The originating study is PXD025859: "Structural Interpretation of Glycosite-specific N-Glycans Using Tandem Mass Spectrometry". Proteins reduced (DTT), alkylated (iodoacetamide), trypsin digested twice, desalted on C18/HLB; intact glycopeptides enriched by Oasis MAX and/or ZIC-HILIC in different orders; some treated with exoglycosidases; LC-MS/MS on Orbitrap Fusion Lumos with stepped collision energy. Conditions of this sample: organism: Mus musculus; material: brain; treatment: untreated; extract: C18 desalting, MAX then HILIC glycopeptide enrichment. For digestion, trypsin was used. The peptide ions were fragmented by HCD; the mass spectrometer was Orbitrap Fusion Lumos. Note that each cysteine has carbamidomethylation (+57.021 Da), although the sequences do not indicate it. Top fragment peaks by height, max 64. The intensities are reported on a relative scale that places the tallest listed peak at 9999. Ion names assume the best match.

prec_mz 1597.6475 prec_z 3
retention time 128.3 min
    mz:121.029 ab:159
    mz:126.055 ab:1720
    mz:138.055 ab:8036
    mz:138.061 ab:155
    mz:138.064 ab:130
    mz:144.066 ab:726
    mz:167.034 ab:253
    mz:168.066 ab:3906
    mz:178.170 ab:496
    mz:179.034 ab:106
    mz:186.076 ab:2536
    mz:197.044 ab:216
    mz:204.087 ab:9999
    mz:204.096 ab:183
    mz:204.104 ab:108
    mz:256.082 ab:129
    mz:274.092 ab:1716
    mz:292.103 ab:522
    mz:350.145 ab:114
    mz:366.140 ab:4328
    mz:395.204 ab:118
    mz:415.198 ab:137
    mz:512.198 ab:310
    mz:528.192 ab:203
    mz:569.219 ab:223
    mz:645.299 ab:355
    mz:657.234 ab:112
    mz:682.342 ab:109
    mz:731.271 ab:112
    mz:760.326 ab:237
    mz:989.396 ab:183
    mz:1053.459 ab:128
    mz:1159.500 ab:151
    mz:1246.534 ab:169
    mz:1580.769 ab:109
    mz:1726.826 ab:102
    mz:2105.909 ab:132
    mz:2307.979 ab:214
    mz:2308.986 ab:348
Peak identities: none
First choice: no peptide assigned